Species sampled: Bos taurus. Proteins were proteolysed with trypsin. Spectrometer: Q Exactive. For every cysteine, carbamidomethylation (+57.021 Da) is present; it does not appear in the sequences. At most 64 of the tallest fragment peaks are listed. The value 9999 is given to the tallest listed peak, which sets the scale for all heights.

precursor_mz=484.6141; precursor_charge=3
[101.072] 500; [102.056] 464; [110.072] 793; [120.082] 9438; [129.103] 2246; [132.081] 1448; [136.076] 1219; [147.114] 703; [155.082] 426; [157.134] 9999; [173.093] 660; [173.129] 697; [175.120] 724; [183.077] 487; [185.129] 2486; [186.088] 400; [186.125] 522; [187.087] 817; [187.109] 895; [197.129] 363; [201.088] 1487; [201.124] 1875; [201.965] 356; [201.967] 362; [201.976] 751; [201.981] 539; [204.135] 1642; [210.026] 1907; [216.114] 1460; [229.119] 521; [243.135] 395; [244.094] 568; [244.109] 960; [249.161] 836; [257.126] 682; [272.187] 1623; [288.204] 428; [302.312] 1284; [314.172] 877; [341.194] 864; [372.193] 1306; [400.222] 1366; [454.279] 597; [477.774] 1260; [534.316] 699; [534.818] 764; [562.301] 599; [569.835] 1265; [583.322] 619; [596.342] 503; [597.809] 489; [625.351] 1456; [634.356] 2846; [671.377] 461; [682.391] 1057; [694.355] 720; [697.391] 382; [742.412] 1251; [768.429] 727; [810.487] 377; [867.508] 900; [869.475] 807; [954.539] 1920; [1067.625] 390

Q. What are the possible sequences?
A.
1) AIEALSGKVELHGK: 0.99

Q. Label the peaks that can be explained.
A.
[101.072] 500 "?"; [102.056] 464 "imm(E)"; [110.072] 793 "imm(H)"; [120.082] 9438 "?"; [129.103] 2246 "y1-H2O"; [132.081] 1448 "?"; [136.076] 1219 "?"; [147.114] 703 "y1"; [155.082] 426 "?"; [157.134] 9999 "a2"; [173.093] 660 "internal EA-CO"; [173.129] 697 "internal LS-CO"; [175.120] 724 "?"; [183.077] 487 "internal EA-H2O"; [185.129] 2486 "b2"; [186.088] 400 "?"; [186.125] 522 "y2-H2O"; [187.087] 817 "?"; [187.109] 895 "y2-NH3"; [197.129] 363 "?"; [201.088] 1487 "internal EA"; [201.124] 1875 "internal LS"; [201.965] 356 "?"; [201.967] 362 "?"; [201.976] 751 "?"; [201.981] 539 "?"; [204.135] 1642 "y2"; [210.026] 1907 "?"; [216.114] 1460 "?"; [229.119] 521 "internal VE"; [243.135] 395 "internal IE"; [244.094] 568 "?"; [244.109] 960 "?"; [249.161] 836 "?"; [257.126] 682 "?"; [272.187] 1623 "?"; [288.204] 428 "?"; [302.312] 1284 "?"; [314.172] 877 "b3"; [341.194] 864 "y3"; [372.193] 1306 "?"; [400.222] 1366 "?"; [454.279] 597 "y4"; [477.774] 1260 "y9^2+"; [534.316] 699 "y10^2+"; [534.818] 764 "y10^2+ isotope"; [562.301] 599 "?"; [569.835] 1265 "y11^2+"; [583.322] 619 "y5"; [596.342] 503 "?"; [597.809] 489 "?"; [625.351] 1456 "y12-H2O^2+"; [634.356] 2846 "y12^2+"; [671.377] 461 "?"; [682.391] 1057 "y6"; [694.355] 720 "?"; [697.391] 382 "?"; [742.412] 1251 "?"; [768.429] 727 "?"; [810.487] 377 "y7"; [867.508] 900 "y8"; [869.475] 807 "?"; [954.539] 1920 "y9"; [1067.625] 390 "y10"

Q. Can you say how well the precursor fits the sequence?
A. Against the calculated m/z of 484.6121, the error is +4.2 ppm.

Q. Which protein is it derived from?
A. Insulin like growth factor 2 mRNA binding protein 3 (IGF2BP3, A0AAA9S0Y0), residues 80 to 93.

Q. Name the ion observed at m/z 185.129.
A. m/z 185.129 is assigned as b2, that is, the first 2 residues (AI), charge 1+.